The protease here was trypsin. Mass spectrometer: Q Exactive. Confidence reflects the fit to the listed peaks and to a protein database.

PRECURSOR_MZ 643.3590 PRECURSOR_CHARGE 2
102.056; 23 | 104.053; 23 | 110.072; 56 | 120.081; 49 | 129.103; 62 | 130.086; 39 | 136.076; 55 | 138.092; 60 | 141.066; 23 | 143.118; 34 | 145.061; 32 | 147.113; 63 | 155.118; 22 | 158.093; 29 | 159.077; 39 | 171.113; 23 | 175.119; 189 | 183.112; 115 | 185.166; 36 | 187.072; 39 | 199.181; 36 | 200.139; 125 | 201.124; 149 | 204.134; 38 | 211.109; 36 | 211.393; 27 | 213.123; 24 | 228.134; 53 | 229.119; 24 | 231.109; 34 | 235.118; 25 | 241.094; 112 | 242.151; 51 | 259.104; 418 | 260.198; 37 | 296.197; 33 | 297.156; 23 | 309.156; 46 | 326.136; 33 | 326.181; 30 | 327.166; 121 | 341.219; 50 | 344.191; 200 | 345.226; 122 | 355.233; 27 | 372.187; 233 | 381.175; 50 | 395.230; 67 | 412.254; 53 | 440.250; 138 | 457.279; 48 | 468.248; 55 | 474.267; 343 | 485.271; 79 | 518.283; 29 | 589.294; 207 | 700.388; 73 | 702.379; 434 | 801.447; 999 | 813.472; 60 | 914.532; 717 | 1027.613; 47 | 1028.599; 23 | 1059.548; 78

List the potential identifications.
1. GSNLLVLDEGIR: 99%

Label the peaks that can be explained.
* 801.447 = y7
* 914.532 = y8
* 702.379 = y6
* 259.104 = b3
* 474.267 = y4
* 372.187 = b4
* 589.294 = y5
* 344.191 = a4
* 175.119 = y1
* 201.124 = internal LD-28
* 200.139 = internal NL-28
* 345.226 = y3
* 241.094 = b3-18
* 485.271 = b5
* 468.248 = b5-17
* 228.134 = internal NL
* 341.219 = internal NLL
* 457.279 = a5
* 1027.613 = y9
* 187.072 = internal EG
* 159.077 = internal EG-28
* 143.118 = internal GI-28
* 231.109 = a3
* 145.061 = b2
* 158.093 = y1-17
* 229.119 = internal LD
* 171.113 = internal GI
* 102.056 = Imm-E

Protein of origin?
UDP-N-acetylenolpyruvoylglucosamine reductase (murB, P18579), residues 66 to 77.

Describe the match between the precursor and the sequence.
Calculated m/z: 643.3592; error: -0.2 ppm.

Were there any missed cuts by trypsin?
It has none.